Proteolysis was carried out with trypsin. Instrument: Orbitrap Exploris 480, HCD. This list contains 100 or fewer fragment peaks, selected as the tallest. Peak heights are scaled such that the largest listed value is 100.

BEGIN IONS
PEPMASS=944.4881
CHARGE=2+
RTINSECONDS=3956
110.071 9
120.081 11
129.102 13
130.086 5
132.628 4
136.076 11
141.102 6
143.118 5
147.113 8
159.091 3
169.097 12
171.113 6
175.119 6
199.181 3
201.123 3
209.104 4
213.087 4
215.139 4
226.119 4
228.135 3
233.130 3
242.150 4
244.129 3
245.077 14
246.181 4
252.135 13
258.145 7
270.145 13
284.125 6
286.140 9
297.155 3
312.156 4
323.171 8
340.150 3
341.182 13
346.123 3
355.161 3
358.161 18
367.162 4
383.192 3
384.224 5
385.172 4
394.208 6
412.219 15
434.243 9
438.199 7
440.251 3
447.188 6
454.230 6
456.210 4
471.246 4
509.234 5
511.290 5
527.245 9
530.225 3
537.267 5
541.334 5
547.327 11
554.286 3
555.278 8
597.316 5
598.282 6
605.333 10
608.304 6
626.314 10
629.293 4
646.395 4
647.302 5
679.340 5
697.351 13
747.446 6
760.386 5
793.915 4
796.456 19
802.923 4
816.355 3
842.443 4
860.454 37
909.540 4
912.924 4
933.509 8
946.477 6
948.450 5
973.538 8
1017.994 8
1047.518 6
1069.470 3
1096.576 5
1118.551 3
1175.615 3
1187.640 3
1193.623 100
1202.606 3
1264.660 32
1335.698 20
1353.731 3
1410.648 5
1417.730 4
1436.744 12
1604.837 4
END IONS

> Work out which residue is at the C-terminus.
Lysine (K).

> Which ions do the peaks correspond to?
147.113 → y1 +K
605.333 → y5
860.454 → y8 +PGT
973.538 → y9 +L
1187.640 → y11 +DV
1417.730 → y13 +TE
245.077 → b2 +ED
358.161 → b3 +L
471.246 → b4 +I
816.355 → b7 +TED
129.102 → y1-H2O
130.086 → y1-NH3
541.334 → y5-CH4SO
796.456 → y8-CH4SO
842.443 → y8-H2O
909.540 → y9-CH4SO
1353.731 → y13-CH4SO
340.150 → b3-H2O
554.286 → b5-H2O

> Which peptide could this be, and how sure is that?
- EDLITEDVLPGTPTM[+15.9949]LK	99%

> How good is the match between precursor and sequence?
Against the calculated m/z of 944.4846, the error is +3.7 ppm.